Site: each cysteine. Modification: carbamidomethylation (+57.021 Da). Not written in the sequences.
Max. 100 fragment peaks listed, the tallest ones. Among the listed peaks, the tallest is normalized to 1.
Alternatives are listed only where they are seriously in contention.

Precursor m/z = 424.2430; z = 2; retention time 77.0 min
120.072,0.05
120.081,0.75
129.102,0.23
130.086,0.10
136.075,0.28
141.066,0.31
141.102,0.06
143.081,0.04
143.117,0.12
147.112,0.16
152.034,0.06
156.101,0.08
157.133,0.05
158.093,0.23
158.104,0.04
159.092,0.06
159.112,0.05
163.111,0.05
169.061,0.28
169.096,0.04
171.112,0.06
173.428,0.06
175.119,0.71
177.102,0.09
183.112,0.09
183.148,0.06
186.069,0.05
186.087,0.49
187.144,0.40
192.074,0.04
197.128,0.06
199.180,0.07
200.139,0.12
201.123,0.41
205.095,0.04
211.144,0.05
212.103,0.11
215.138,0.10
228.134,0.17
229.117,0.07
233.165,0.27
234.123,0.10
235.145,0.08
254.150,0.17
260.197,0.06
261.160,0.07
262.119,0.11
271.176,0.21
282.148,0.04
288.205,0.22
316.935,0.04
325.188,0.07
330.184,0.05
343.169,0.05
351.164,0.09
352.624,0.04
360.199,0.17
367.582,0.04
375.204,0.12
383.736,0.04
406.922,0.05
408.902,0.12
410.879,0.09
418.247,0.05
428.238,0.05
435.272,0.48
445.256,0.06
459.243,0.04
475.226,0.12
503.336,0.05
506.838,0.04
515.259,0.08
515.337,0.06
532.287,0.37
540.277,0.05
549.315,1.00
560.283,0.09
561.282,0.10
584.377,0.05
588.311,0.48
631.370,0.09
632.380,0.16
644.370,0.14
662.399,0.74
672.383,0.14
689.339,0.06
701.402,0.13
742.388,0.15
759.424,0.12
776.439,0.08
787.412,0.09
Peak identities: immonium F = 120.081, a2 = 158.093, b2-NH3 = 169.061, y1 = 175.119, b2 = 186.087, int. NI-CO = 200.139, int. NI = 228.134, int. FL-CO = 233.165, int. NF-CO = 234.123, int. FL = 261.160, int. NF = 262.119, a3 = 271.176, b3-NH3 = 282.148, y2 = 288.205, int. INF = 375.204, y3-NH3 = 418.247, y3 = 435.272, y4-NH3 = 532.287, y4 = 549.315, b5 = 560.283, y5 = 662.399, y6 = 776.439
Hits:
#1 ANINFLR	0.99
Chemical formula: C38H62N12O10; Theoretical neutral mass: 846.4712 Da; Precursor mass error: +0.3 ppm; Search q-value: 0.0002; From protein: DNA-directed RNA polymerase III subunit RPC1 (POLR3A, O14802); Location: 399-405; Stretches of unproven order: none

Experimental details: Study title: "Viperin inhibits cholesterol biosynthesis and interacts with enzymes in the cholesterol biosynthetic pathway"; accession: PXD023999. Species of origin: Homo sapiens. Experimental condition: strain: HEK293T; material: cells; genotype: 3x-FLAG-viperin overexpression; treatment: anti-FLAG pull-down; extract: anti-FLAG immunoprecipitation. The proteins underwent trypsin digestion. MS/MS on Orbitrap Fusion, fragmentation by HCD.